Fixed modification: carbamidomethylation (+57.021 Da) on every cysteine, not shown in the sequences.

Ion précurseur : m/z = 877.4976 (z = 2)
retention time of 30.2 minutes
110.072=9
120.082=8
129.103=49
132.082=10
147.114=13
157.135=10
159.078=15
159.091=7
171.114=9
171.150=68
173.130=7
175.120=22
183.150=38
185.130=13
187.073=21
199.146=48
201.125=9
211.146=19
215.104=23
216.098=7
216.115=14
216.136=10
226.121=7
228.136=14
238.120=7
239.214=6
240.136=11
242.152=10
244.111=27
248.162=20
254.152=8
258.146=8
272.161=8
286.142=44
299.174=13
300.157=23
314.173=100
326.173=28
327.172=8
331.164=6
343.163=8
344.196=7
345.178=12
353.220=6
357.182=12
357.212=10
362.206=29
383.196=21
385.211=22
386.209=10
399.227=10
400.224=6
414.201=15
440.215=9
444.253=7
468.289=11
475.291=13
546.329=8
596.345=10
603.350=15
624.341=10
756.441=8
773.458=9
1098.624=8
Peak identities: 147.11 (y1), 248.16 (y2), 362.21 (y3), 475.29 (y4), 546.33 (y5), 603.35 (y6), 773.46 (y8), 1098.62 (y11), 199.15 (b2), 314.17 (b3), 385.21 (b4), 129.10 (y1-H2O), 344.20 (y3-H2O), 345.18 (y3-NH3), 171.15 (a2), 228.14 (internal GLG), 242.15 (internal ALG), 254.15 (internal LGT-H2O), 272.16 (internal LGT), 286.14 (internal VDA), 299.17 (internal AIN), 300.16 (internal DAL), 326.17 (internal PID), 343.16 (internal DGLG), 357.18 (internal DALG), 383.20 (internal PIDG), 399.23 (internal VDAL), 400.22 (internal AINT)
Call: VVDALGTPIDGLGAINTK (0.99)
PTMs: none
Monoisotopic mass: 1752.9622 Da
Bonds covered: 11 of 17
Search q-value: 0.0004
Measured neutral mass: 1752.981 Da

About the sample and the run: The study covers Rattus norvegicus and Clonorchis sinensis. Conditions of this sample: time: adult stage. Digestion of the proteins employed trypsin. The data come from LTQ Orbitrap Elite.